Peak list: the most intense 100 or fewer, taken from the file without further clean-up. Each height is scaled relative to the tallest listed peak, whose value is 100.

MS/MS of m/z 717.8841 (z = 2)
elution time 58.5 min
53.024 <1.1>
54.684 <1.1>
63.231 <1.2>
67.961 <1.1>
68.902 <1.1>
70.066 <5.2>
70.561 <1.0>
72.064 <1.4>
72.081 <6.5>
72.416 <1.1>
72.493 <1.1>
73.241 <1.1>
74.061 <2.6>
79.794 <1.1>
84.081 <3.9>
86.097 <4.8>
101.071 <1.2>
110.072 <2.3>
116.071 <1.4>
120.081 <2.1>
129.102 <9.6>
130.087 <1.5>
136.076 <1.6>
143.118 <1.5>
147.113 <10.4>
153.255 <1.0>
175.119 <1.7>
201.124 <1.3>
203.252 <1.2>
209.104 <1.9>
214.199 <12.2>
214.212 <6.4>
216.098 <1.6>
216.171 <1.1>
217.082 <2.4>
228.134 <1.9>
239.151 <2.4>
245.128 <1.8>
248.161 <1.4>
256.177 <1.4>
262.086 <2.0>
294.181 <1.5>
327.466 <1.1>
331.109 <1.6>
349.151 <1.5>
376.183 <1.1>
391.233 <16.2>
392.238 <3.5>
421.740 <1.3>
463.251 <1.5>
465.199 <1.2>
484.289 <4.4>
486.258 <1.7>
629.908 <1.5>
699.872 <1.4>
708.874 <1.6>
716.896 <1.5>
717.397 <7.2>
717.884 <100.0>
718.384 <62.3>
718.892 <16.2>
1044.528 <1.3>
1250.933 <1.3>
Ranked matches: {"VRIDEVGSSTPFK": 0.90}
Chemical formula: C63H103N17O21 | Calculated monoisotopic mass: 1433.7514 Da | Share of listed intensity explained: 76% | Bonds covered: 5 of 12 | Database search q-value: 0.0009 | Protein: Glucosidase II subunit alpha (CNAG_04033, J9VH90) | Position in protein: 104-116 | Protein's organism: Cryptococcus neoformans
Peak labels:
mz,ion
147.11,y1 +K
294.18,y2 +F
391.23,y3 +P
256.18,b2 +VR
484.29,b4 +ID
1044.53,b10
129.10,y1-H2O
130.09,y1-NH3
239.15,b2-NH3
708.87,precursor-H2O^2+
717.88,precursor^2+
70.07,imm P
72.08,imm V
74.06,imm T
84.08,imm K-NH3
86.10,imm L/I
120.08,imm F
392.24,y3 isotope
718.38,precursor^2+ isotope
718.89,precursor^2+ 2nd isotope

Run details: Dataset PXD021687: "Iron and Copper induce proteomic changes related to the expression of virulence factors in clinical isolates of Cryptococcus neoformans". Sample from Cryptococcus neoformans VNI. Sample details: strain: clinical isolate 2807 (VNI); material: cytoplasmic protein extract of yeast cells; medium: minimal medium. Protease used: trypsin. Instrument = Q Exactive HF.